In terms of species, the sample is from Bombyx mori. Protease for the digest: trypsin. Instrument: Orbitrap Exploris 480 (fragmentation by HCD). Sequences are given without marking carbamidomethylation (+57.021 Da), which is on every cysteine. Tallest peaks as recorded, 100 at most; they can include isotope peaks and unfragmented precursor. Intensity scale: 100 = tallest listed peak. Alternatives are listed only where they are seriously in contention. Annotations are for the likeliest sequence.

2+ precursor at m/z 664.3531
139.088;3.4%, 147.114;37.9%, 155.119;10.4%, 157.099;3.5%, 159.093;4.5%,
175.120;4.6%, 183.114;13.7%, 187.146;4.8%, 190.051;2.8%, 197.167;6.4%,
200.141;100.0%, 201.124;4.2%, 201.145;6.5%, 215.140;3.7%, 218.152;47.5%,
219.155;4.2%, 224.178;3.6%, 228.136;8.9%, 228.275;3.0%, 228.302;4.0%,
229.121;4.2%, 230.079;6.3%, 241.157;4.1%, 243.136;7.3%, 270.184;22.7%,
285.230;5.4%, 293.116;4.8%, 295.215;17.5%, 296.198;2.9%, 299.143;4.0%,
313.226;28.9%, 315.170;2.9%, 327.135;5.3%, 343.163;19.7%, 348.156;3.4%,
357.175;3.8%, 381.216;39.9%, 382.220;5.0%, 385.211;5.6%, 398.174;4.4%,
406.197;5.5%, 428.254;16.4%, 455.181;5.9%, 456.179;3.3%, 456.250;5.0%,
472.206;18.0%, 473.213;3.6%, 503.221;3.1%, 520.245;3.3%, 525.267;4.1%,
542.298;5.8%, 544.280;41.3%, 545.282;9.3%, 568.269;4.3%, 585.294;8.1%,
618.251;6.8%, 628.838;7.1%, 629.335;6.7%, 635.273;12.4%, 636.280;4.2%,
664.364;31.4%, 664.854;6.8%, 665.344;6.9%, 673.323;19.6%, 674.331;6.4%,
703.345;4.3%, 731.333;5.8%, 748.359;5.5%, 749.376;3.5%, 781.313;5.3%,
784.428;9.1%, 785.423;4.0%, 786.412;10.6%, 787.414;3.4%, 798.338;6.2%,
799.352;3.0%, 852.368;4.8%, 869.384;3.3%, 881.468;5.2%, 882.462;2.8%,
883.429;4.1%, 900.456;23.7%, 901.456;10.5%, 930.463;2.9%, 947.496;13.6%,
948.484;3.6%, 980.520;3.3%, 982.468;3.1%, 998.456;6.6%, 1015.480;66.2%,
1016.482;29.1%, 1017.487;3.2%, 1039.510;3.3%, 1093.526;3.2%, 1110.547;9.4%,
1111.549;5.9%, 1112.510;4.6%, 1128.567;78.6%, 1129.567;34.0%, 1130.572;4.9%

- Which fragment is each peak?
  {"147.11": "y1", "218.15": "y2", "381.22": "y3", "544.28": "y4", "673.32": "y5", "786.41": "y6", "900.46": "y7", "1015.48": "y8", "1128.57": "y9", "628.84": "y10^2+", "200.14": "b2", "313.23": "b3", "428.25": "b4", "542.30": "b5", "784.43": "b7", "947.50": "b8", "1110.55": "b9", "201.12": "y2-NH3", "883.43": "y7-NH3", "998.46": "y8-NH3", "183.11": "b2-NH3", "295.22": "b3-H2O", "296.20": "b3-NH3", "525.27": "b5-NH3", "930.46": "b8-NH3", "1093.53": "b9-NH3", "285.23": "a3", "215.14": "int LE-CO", "228.14": "int NL", "229.12": "int ID", "230.08": "int DN", "243.14": "int LE", "293.12": "int EY", "299.14": "int YY-CO", "327.14": "int YY", "343.16": "int IDN", "398.17": "int YYA", "406.20": "int LEY", "456.18": "int EYY", "456.25": "int IDNL", "472.21": "int DNLE", "520.25": "int NLEY", "201.15": "b2 iso1", "219.16": "y2 iso1", "382.22": "y3 iso1", "473.21": "int DNLE iso1", "545.28": "y4 iso1", "629.34": "y10^2+ iso1", "674.33": "y5 iso1", "787.41": "y6 iso1", "901.46": "y7 iso1", "1016.48": "y8 iso1", "1017.49": "y8 iso2", "1111.55": "b9 iso1", "1129.57": "y9 iso1", "1130.57": "y9 iso2"}

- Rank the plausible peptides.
  AKIDNLEYYAK
How sure: 99%

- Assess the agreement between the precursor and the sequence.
  That is an error of +7.3 ppm, since the calculated m/z is 664.3483.